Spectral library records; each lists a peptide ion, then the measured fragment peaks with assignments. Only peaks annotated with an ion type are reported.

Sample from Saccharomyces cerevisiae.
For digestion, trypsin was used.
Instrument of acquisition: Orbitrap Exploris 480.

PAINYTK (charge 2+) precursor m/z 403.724
101.11 : 1.3 [imm. K]
129.10 : 26.0 [y1-H2O]
130.09 : 19.7 [y1-NH3]
136.08 : 18.6 [imm. Y]
141.10 : 60.0 [a2]
147.11 : 26.3 [y1]
157.13 : 5.4 [int(AI-CO)]
169.10 : 51.5 [b2]
185.13 : 6.6 [int(AI)]
228.13 : 16.8 [int(IN)]
230.15 : 7.0 [y2-H2O]
237.12 : 2.4 [int(YT-CO)]
248.16 : 26.9 [y2]
250.12 : 9.2 [int(NY-CO)]
254.19 : 1.8 [a3]
265.12 : 3.4 [int(YT)]
278.11 : 10.0 [int(NY)]
282.18 : 8.7 [b3]
299.17 : 26.6 [int(AIN)]
368.23 : 2.4 [a4]
391.20 : 6.4 [int(INY)]
393.21 : 3.0 [y3-H2O]
394.72 : 1.6 [parent-H2O 2+]
396.22 : 18.7 [b4]
411.22 : 21.8 [y3]
462.24 : 5.8 [int(AINY)]
492.25 : 3.4 [int(INYT)]
507.26 : 2.1 [y4-H2O]
508.24 : 7.4 [y4-NH3]
525.27 : 31.7 [y4]
531.29 : 7.4 [a5]
559.29 : 7.4 [b5]
620.34 : 3.5 [y5-H2O]
621.32 : 1.6 [y5-NH3]
638.35 : 51.1 [y5]
691.38 : 6.5 [y6-H2O]
692.36 : 3.9 [y6-NH3]
709.39 : 100.0 [y6]
Probability correct: 99%

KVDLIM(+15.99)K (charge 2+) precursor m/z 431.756
101.11 : 7.9 [a1]
129.10 : 100.0 [y1-H2O]
130.09 : 13.5 [y1-NH3]
147.11 : 22.3 [y1]
230.15 : 10.8 [y2-CH4SO]
294.15 : 29.2 [y2]
326.17 : 8.8 [b3-NH3]
399.76 : 12.7 [parent-CH4SO 2+]
407.23 : 7.9 [y3]
423.25 : 12.8 [parent-NH3 2+]
439.26 : 8.0 [b4-NH3]
520.32 : 10.6 [y4]
571.34 : 29.8 [y5-CH4SO]
635.34 : 28.8 [y5]
670.41 : 29.9 [y6-CH4SO]
734.41 : 24.7 [y6]
Probability correct: 99%